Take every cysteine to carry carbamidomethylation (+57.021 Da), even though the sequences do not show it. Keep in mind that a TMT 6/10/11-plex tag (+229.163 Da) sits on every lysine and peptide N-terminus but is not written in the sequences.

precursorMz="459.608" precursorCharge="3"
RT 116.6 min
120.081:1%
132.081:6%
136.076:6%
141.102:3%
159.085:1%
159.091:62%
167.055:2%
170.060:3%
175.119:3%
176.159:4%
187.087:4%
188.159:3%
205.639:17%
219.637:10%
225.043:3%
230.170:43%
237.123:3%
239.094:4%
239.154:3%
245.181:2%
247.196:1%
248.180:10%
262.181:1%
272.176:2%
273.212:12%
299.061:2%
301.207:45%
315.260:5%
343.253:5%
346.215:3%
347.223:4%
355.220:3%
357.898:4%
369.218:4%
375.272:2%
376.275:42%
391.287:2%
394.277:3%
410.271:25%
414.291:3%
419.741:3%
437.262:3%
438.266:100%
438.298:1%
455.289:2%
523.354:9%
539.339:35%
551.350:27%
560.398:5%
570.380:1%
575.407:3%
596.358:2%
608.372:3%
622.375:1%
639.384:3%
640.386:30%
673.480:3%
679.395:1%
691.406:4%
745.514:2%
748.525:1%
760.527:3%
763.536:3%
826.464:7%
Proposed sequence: AHLWTYK
Est. probability: 0.99
Formula: C61[13C]8H103N13[15N]2O14
Theoretical neutral mass: 1375.8018 Da
Bonds covered: 6 of 6
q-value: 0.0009
Protein match: Epidermal retinol dehydrogenase 2 (SDR16C5, Q8N3Y7)
Protein positions: 152-158
Neutral mass: 1375.802 Da
Fragment ions:
ion	m/z
immonium Y	136.08
immonium W	159.09
b2^2	219.64
cleaved tag	230.17
a1	273.21
b1	301.21
b4^2	369.22
y1	376.28
a2	410.27
b5^2	419.74
b2	438.27
a3	523.35
y2	539.34
b3	551.35
y3-H2O	622.38
y3	640.39
y4	826.46

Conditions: The sample analysed here came from Homo sapiens. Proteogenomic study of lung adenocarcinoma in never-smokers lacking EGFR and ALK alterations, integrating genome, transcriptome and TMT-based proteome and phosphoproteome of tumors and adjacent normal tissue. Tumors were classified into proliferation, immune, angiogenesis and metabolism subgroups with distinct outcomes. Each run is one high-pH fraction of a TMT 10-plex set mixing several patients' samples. Recorded for this sample: material: lung tissue; clinical group: never-smoker lung adenocarcinoma without EGFR or ALK alteration; extract: tryptic peptides, high-pH reversed-phase fraction, global proteome; fraction: 2. Protease for the digest: trypsin. The instrument was Q Exactive, and the fragmentation method was HCD.